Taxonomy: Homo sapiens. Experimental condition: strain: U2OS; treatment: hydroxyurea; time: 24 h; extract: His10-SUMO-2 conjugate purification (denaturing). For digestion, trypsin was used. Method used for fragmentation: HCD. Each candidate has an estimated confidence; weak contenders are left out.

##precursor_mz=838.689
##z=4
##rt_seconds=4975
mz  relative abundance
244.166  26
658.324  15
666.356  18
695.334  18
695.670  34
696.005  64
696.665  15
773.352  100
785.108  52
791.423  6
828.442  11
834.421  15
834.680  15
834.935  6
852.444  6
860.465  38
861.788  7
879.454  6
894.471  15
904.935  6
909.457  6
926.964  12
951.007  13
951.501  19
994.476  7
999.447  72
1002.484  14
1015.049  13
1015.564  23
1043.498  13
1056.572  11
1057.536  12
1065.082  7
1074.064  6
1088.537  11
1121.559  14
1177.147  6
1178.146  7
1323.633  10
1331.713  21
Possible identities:
* [Carbamyl]-NRSSAVDPEPQVKLEDVLPLAFTRLC[Carbamidomethyl]EPK (probable, 90%)
Mods: carbamylation on the N-terminus and carbamidomethylation on C26 | Calculated monoisotopic mass: 3350.7293 Da | Explained intensity: 59% | Bonds covered: 10 of 28 | From protein: Heterochromatin protein 1-binding protein 3 (HP1BP3, Q5SSJ5) | Organism: Homo sapiens | Measured neutral mass: 3350.727 Da | Order not fixed by the main ion series: N1-V6, P8-E9, P10-V12, E15-D16, V17-L18, P19-L20, A21-E27, P28-K29
Peak assignments: [(244.166, "y2"), (658.324, "b6"), (666.356, "y11++"), (773.352, "b7"), (785.108, "y20+++"), (834.421, "p-NH3++++"), (860.465, "y22+++"), (894.471, "y15++"), (904.935, "b16++"), (951.007, "y16++"), (951.501, "y16++ 13C"), (999.447, "b9"), (1015.049, "y17++"), (1121.559, "y9"), (1177.147, "y20++"), (1323.633, "b12"), (1331.713, "y11")]